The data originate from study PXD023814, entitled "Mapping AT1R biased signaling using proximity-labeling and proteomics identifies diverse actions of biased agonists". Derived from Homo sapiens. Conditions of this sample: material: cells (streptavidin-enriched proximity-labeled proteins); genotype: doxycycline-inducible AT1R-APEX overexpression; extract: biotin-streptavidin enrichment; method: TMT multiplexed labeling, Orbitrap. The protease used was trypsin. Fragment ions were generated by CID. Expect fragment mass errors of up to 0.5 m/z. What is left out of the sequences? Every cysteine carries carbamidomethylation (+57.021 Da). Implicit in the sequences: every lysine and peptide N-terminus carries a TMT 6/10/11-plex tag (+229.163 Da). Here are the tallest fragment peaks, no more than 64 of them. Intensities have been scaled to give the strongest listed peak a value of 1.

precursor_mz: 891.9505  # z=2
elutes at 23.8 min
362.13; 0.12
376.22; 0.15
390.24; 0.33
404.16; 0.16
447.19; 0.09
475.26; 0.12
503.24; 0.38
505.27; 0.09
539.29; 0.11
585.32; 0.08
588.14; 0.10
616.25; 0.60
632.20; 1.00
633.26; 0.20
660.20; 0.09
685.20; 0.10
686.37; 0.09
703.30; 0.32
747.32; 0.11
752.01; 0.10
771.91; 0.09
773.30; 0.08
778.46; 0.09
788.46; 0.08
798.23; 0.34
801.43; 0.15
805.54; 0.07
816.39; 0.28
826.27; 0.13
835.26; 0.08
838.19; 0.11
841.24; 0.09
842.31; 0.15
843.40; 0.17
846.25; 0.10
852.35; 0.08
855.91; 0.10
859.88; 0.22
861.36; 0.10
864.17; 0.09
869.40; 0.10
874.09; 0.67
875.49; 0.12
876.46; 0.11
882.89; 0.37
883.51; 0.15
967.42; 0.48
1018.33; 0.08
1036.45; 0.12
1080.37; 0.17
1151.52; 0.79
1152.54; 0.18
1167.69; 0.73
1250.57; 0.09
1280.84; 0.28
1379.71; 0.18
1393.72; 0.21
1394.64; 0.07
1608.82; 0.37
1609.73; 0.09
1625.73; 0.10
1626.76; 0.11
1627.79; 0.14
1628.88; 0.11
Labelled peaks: [(404.16, "y3 +NDR"), (632.20, "y5 +VE"), (747.32, "y6 +D"), (967.42, "y8 +GY"), (1080.37, "y9 +L"), (1167.69, "y10 +S"), (1280.84, "y11 +I"), (1393.72, "y12 +L"), (390.24, "b1 +C"), (503.24, "b2 +L"), (616.25, "b3 +I"), (703.30, "b4 +S"), (816.39, "b5 +L"), (1036.45, "b7 +GY"), (1151.52, "b8 +D"), (1250.57, "b9 +V"), (1379.71, "b10 +E"), (1608.82, "b12 +ND"), (685.20, "b4-H2O"), (362.13, "a1"), (475.26, "a2"), (788.46, "a5"), (882.89, "p-H2O++"), (633.26, "y5 M+1"), (1152.54, "b8 M+1"), (1394.64, "y12 M+1"), (1609.73, "b12 M+1")]
Proposed sequence: CLISLGYDVENDR [99%]
Molecular formula: C73[13C]4H124N19[15N]O26S
Matched intensity: 62%
Bond coverage: 10 of 12
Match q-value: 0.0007
Protein match: Alpha-actinin-4 (ACTN4, O43707)
Protein positions: 793-805
Neutral mass: 1781.886 Da
Cleavage: one end was not made by the enzyme